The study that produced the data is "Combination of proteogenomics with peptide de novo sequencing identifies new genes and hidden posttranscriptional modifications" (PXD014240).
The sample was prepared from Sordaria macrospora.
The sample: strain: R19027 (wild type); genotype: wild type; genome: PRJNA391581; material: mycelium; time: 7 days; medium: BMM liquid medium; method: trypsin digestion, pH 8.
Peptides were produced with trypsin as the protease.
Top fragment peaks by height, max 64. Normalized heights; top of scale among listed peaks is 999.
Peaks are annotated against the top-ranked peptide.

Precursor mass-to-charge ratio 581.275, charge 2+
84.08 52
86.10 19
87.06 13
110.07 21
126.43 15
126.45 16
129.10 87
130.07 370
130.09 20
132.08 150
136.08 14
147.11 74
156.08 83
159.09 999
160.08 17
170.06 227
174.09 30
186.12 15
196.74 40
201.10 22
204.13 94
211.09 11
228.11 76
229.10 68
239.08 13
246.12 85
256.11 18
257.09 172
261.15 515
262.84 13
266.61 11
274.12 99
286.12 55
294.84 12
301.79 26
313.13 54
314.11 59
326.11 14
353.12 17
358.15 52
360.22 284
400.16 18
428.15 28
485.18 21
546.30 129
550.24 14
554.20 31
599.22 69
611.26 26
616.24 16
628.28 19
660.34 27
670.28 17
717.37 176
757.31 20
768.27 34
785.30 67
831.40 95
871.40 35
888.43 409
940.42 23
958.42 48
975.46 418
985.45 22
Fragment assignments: y1 (147.11), y2 (204.13), y3 (261.15), y4 (360.22), y5 (546.30), y6 (660.34), y7 (717.37), y8 (831.40), y9 (888.43), y10 (975.46), b2 (274.12), y1-H2O (129.10), y1-NH3 (130.09), y2-H2O (186.12), y9-NH3 (871.40), b2-H2O (256.11), b3-H2O (313.13), b4-NH3 (428.15), b5-NH3 (485.18), b6-NH3 (599.22), b7-NH3 (785.30), a2 (246.12), int GNW (358.15), immonium K-NH3 (84.08), immonium N (87.06), immonium W (159.09)
Peptide call: WSGNGNWVGGK (prob. 99%)
Modified residues: none
Explained intensity: 68%
Bonds covered: 10 of 10
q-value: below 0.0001
Species: Sordaria macrospora
Neutral mass: 1160.535 Da